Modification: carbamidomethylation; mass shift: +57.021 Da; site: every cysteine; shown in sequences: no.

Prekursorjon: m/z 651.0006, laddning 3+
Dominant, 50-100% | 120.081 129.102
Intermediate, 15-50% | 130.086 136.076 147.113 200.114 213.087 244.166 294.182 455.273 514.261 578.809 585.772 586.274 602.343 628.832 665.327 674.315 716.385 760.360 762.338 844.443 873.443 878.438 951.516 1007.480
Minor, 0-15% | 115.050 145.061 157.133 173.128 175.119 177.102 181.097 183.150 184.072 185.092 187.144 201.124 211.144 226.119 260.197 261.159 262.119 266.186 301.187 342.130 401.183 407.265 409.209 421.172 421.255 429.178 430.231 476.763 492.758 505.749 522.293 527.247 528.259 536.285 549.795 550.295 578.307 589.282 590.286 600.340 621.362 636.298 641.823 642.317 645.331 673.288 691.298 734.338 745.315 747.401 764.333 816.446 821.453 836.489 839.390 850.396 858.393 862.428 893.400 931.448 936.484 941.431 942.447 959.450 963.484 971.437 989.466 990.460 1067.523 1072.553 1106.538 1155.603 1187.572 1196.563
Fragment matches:
ion	m/z
imm. F	120.081
y1	175.119
y3	421.255
b4	455.273
y4	536.285
b5	602.343
y5	665.327
b6	716.385
a7	816.446
b7	844.443
y7	878.438
y8-H2O	989.466
y8-NH3	990.460
y8	1007.480
b9	1072.553
Match: RNIAFNQVENVEDFVR as its M+1 isotope [probable, 90%]
Mods: none | Molecular formula: C85H132N26O27 | Explained intensity: 22% | Stretches of unproven order: R1-A4, N10-V11, F14-V15

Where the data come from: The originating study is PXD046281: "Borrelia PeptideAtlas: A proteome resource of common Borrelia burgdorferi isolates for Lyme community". The sample material stems from Borreliella burgdorferi. Conditions of this sample: run type: fraction series; strain: B31-5A4; extract: total proteome, high pH reversed-phase fractionation; fraction: fraction 2.